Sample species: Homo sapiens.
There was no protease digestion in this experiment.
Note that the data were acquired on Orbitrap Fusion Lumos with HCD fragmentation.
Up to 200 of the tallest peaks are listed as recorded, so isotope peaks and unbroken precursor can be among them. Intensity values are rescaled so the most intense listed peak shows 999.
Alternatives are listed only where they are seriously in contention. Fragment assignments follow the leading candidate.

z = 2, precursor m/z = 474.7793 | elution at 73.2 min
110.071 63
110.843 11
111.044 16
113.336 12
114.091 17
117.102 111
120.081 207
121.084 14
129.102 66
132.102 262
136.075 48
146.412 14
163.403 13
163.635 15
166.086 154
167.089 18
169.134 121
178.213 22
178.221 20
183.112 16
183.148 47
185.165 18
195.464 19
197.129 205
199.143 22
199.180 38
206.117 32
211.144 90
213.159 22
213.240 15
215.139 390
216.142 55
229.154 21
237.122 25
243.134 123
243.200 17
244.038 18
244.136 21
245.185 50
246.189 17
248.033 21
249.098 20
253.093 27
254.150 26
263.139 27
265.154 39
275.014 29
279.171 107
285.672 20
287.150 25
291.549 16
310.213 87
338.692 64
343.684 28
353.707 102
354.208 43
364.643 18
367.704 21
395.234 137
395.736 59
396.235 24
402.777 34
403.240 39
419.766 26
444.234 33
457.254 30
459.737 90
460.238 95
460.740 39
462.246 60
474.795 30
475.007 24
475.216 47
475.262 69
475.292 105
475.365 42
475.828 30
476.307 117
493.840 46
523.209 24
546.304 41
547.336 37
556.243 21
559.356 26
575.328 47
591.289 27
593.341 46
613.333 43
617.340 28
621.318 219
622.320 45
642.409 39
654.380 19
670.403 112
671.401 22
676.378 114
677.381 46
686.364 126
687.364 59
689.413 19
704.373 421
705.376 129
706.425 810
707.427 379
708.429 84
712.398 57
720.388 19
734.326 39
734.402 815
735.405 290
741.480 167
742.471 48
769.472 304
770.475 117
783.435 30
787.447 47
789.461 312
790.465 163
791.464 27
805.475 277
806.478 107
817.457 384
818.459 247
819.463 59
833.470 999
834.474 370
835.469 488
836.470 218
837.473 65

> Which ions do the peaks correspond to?
y6	706.425
y7	835.469
b6	704.373
a2	215.139
b7	817.457
y6 iso1	707.427
a7	789.461
y1	132.102
b7 iso1	818.459
y7 iso1	836.470
immonium F	120.081
a7 iso1	790.465
b6 iso1	705.376
b6-18	686.364
b2	243.134
a6	676.378
y6 iso2	708.429
y7 iso2	837.473
FRAS internal	462.246
b7 iso2	819.463
b6-18 iso1	687.364
a2 iso1	216.142
y2	245.185
a6 iso1	677.381
b4	546.304
b6-18(2+)	343.684
b5	617.340
a7 iso2	791.464
y5	559.356
b2 iso1	244.136
y1-18	114.091
y2 iso1	246.189
immonium F iso1	121.084

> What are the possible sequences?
{"LEFRASLL": "99%"}

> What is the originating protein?
Bile acid-CoA:amino acid N-acyltransferase (BAAT, Q14032), residues 174 to 181.

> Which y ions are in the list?
y1, y2, y5, y6 and y7.

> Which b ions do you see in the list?
b2, b4, b5, b6 and b7.

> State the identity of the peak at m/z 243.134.
m/z 243.134 is labelled b2, which refers to the first 2 residues (LE), charge 1+.